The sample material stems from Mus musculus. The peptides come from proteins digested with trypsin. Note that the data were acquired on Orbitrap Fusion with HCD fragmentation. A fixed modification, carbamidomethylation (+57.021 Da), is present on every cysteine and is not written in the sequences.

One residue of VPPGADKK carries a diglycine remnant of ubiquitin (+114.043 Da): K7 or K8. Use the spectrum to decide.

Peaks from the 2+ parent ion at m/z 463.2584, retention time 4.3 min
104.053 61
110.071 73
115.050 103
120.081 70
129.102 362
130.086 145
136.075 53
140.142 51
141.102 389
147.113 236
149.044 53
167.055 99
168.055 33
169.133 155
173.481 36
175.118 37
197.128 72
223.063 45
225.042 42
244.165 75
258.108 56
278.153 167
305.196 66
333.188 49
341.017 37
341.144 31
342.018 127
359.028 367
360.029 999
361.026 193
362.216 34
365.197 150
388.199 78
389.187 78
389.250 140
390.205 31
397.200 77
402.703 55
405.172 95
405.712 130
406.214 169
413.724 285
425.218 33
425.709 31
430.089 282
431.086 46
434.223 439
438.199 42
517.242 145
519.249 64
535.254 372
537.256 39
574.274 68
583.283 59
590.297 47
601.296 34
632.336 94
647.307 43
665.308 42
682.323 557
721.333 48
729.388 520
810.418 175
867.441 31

The site is K7: VPPGADK[GG]K. y1 at 147.113 and b7^2 at 390.205 will fit K7 but will not fit K8.

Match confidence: high, 99%
Peak annotations: y1 at 147.113, y2 at 389.250, y5 at 632.336, y6 at 729.388, y6^2 at 365.197, y7^2 at 413.724, b2 at 197.128, b7^2 at 390.205, y1-H2O at 129.102, y1-NH3 at 130.086, b4-H2O at 333.188, a2 at 169.133, int. PGAD at 341.144, int. PPGAD at 438.199, int. PGADK[GG] at 583.283